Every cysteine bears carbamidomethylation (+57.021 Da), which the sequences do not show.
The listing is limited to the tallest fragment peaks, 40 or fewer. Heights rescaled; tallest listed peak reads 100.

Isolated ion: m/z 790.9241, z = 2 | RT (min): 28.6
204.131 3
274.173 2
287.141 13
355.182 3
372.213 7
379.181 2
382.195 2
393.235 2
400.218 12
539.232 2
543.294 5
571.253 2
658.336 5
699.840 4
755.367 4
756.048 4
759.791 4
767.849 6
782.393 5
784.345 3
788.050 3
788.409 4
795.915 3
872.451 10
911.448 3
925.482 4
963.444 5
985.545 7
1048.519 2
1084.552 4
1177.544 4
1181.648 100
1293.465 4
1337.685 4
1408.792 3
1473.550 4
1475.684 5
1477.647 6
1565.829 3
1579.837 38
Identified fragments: {"y2": 204.131, "b3": 287.141, "b4-H2O": 382.195, "b4": 400.218, "y7": 543.294, "y8": 658.336, "precursor-NH3^2": 782.393, "y10": 872.451, "y11": 985.545, "y13": 1181.648, "y15": 1408.792}
What it could be: {"TANIPVITIDGPGGAGK": "90%"}
Modified residues: none
Formula: C69H117N19O23
Theoretical neutral mass: 1579.8570 Da
Precursor error: -14.7 ppm
Share of listed intensity explained: 54%
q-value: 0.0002
Protein: Cytidylate kinase (cmk, A6T702)
Location: 2-18
Protein's organism: Klebsiella pneumoniae
Residues the ladder does not order: T1-A2, P5-V6, T8-I9, G11-A15, G16-K17

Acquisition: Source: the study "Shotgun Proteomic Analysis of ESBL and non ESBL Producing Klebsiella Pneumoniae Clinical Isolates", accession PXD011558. The sample analysed here came from Klebsiella pneumoniae subsp. pneumoniae KP5-1. Digest: trypsin. The experiment used TripleTOF 5600 as its mass spectrometer.